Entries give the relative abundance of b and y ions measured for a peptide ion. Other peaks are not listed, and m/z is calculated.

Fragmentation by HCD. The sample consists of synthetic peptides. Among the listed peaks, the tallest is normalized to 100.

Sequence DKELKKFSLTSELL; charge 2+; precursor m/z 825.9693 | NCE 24
132.102	1	y1
244.129	5	b2
245.186	7	y2
373.172	5	b3
461.261	2	y4
486.256	6	b4
545.319	2	b9++
562.308	2	y5
595.843	5	b10++
614.351	5	b5
639.359	4	b11++
675.392	2	y6
703.880	45	b12++
742.446	4	b6
760.422	100	b13++
768.456	12	y13++
889.514	3	b7
1037.588	5	y9
1089.630	4	b9
1165.683	3	y10
1190.678	3	b10
1278.767	3	y11

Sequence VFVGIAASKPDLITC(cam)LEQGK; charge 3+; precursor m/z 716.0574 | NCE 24
147.113	19	y1
204.134	7	y2
231.121	6	y4++
247.144	100	b2
332.193	26	y3
346.213	17	b3
403.234	15	b4
418.203	13	y7++
461.235	8	y4
516.318	10	b5
574.320	8	y5
587.355	15	b6
637.326	16	y11++
701.374	24	y12++
734.350	18	y6
744.890	20	y13++
780.409	47	y14++
815.927	74	y15++
835.398	45	y7
872.469	32	y16++
900.980	62	y17++
907.990	36	b17++
950.514	95	y18++
1273.646	11	y11

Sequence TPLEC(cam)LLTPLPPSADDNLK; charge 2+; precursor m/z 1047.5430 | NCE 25
312.192	1	b3
374.240	2	y3
441.234	7	b4
489.267	3	y4
601.265	7	b5
604.294	2	y5
675.331	2	y6
714.349	15	b6
827.429	28	y15++
827.433	28	b7
859.416	5	y8
928.481	31	b8
956.468	71	y9
997.019	2	y18++
1025.534	2	b9
1069.552	2	y10
1138.618	26	b10
1166.605	100	y11
1267.653	41	y12
1380.737	19	y13
1493.821	7	y14
1653.852	5	y15

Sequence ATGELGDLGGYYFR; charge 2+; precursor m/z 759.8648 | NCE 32
173.092	20	b2
175.119	17	y1
230.114	5	b3
322.187	6	y2
359.156	16	b4
485.251	9	y3
529.262	3	b6
644.289	3	b7
648.314	4	y4
705.336	15	y5
762.357	74	y6
875.441	57	y7
990.468	23	y8
1047.489	100	y9
1160.573	48	y10
1346.638	15	y12